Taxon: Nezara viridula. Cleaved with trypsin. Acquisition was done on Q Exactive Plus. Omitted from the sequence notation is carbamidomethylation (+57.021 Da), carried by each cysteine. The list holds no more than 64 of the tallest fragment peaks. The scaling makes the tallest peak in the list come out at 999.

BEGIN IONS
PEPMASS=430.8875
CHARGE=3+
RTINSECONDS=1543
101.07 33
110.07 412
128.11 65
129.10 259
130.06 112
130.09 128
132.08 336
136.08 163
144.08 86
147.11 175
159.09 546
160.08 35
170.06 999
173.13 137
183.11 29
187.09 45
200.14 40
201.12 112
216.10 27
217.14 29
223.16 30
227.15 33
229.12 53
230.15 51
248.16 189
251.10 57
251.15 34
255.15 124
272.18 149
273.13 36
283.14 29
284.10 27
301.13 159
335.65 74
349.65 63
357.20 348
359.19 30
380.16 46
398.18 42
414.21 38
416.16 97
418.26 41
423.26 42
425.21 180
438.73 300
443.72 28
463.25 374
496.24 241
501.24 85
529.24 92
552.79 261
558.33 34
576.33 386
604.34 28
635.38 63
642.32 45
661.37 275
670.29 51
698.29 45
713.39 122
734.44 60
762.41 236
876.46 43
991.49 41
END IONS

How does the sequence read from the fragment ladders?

From precursor m/z 430.8875 and charge 3+, the neutral mass comes to 1289.641 Da.

Beginning at water plus a proton (19.018), read the y ions from the C-terminus:
y1 147.11: +128.09 = K
y2 248.16: +101.05 = T
y4 463.25: +215.09 = maybe N + T, or Q + S; order not shown
y5 576.33: +113.08 = L/I
y6 713.39: +137.06 = H
y7 876.46: +163.07 = Y
y8 991.49: +115.03 = D
Intact peptide (MH+) less the final y ion: 299.16 = maybe L/I + W; order not shown

Putting the steps together: {299.16}DYHL{215.09}TK. This is not a full sequence. I and L are not distinguished.

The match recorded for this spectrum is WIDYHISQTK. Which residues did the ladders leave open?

299.16 Da is WI, whose residues add up to 299.163.
215.09 Da is SQ, whose residues add up to 215.091.
The peptide's calculated mass is 1289.640 Da.

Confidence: confident, 99%
Explained peaks: y1+ 147.11 | y2+ 248.16 | y4+ 463.25 | y5+ 576.33 | y6+ 713.39 | y6++ 357.20 | y7+ 876.46 | y7++ 438.73 | y8+ 991.49 | y8++ 496.24 | y9++ 552.79 | y1-H2O+ 129.10 | y1-NH3+ 130.09 | y2-H2O+ 230.15 | y3-NH3+ 359.19 | y5-H2O+ 558.33 | a2+ 272.18 | precursor-NH3+++ 425.21 | internal SQ 216.10 | internal HI-CO 223.16 | internal ID 229.12 | internal HI 251.15 | internal YH-CO 273.13 | internal YH 301.13 | internal YHI 414.21 | internal DYH 416.16 | internal IDYH 529.24 | imm. Q 101.07 | imm. H 110.07 | imm. Y 136.08 | imm. W 159.09
Likely co-fragmented peptide: VTGWGLTK (2+), giving b2+ 201.12 | y4+ 418.26 | b5+ 501.24 | y5+ 604.34 | y6+ 661.37 | y7+ 762.41